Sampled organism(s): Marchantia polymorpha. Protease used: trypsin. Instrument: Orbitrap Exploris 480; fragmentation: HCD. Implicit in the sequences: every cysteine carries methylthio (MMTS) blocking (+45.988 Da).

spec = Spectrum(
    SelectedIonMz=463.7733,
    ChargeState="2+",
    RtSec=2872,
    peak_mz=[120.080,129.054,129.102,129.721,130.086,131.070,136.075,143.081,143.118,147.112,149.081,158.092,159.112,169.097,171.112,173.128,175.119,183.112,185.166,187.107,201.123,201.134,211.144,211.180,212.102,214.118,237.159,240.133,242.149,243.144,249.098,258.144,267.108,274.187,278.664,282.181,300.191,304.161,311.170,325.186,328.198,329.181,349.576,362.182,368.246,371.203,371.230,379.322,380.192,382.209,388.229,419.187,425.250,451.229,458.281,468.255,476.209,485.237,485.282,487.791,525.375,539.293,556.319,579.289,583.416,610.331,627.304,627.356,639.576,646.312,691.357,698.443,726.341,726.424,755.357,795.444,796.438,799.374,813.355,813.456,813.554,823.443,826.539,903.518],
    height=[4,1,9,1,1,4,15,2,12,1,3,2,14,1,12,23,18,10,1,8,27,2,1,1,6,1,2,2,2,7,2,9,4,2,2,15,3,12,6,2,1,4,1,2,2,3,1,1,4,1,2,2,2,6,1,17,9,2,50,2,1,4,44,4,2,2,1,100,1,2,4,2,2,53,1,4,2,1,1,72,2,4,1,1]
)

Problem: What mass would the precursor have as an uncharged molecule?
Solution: M = (m/z − 1.00728) × 2 = 925.532 Da.

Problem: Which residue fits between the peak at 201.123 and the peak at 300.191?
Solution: A difference of 99.068 is observed; it matches valine (V), residue mass 99.068.

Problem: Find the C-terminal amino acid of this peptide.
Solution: R (arginine).

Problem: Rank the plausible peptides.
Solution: ISVAAPNVR
Estimated probability: 99%

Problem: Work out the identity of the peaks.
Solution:
ion	m/z
y1 +R	175.119
y2 +V	274.187
y3 +N	388.229
y4 +P	485.282
y4++	243.144
y5 +A	556.319
y5++	278.664
y6 +A	627.356
y7 +V	726.424
y8 +S	813.456
b2 +IS	201.123
b3 +V	300.191
b4 +A	371.230
y1-NH3	158.092
y3-NH3	371.203
y4-NH3	468.255
y5-NH3	539.293
y6-NH3	610.331
y8-H2O	795.444
b2-H2O	183.112
b3-H2O	282.181
a2	173.128
internal AA	143.081
internal VA-CO	143.118
internal SV-CO	159.112
internal AP	169.097
internal VA	171.112
internal SV	187.107
internal PN	212.102
internal NV	214.118
internal AAP	240.133
internal VAA	242.149
internal SVA	258.144
internal PNV	311.170
internal SVAA	329.181
internal APNV	382.209

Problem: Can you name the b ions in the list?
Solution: b2, b3 and b4.